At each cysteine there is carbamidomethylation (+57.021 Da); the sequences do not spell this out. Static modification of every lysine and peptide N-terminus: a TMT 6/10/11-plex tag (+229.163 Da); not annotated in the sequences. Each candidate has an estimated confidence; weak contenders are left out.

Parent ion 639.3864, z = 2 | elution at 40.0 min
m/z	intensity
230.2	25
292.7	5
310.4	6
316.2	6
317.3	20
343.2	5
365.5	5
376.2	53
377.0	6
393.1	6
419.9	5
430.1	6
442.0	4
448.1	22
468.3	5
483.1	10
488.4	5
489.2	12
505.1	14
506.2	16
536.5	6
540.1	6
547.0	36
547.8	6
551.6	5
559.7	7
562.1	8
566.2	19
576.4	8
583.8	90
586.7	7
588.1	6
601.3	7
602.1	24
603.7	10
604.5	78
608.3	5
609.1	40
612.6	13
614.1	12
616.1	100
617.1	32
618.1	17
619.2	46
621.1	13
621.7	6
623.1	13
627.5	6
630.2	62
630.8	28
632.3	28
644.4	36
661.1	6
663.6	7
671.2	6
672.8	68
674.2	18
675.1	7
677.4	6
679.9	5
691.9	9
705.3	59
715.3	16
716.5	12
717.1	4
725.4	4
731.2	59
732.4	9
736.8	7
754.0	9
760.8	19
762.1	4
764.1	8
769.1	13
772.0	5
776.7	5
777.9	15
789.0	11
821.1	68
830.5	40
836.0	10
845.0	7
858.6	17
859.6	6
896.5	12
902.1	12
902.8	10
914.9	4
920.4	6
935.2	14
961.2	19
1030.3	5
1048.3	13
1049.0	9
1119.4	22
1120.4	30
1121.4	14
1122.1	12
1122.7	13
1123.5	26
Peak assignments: 376.2 y1 +K, 489.2 y2 +L, 674.2 y4 +GQ, 731.2 y5 +G, 830.5 y6 +V, 961.2 y7 +M, 317.3 b1 +S, 448.1 b2 +M, 547.0 b3 +V, 604.5 b4 +G, 430.1 b2-H2O, 630.2 precursor-H2O++, 675.1 y4 isotope, 732.4 y5 isotope
Call: SMVGGQLK
ID confidence: 99%
Modified residues: only the fixed ones | Formula: C50[13C]8H102N12[15N]2O15S | Theoretical neutral mass: 1276.7579 Da | Share of listed intensity explained: 25% | Protein match: Complexin-3 (Cplx3, Q8R1B5) | Taxon: Mus musculus | Residues the ladder does not order: G5-Q6

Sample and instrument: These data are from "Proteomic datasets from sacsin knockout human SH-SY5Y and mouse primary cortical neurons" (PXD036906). The analysed material came from Mus musculus. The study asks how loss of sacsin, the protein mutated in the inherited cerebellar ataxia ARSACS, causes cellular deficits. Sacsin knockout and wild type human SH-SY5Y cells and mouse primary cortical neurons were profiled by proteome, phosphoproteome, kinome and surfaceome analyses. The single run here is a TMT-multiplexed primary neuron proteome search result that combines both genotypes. Digested with trypsin. Spectra were acquired by CID fragmentation. Low-resolution MS/MS; allow 0.5 m/z on fragment masses.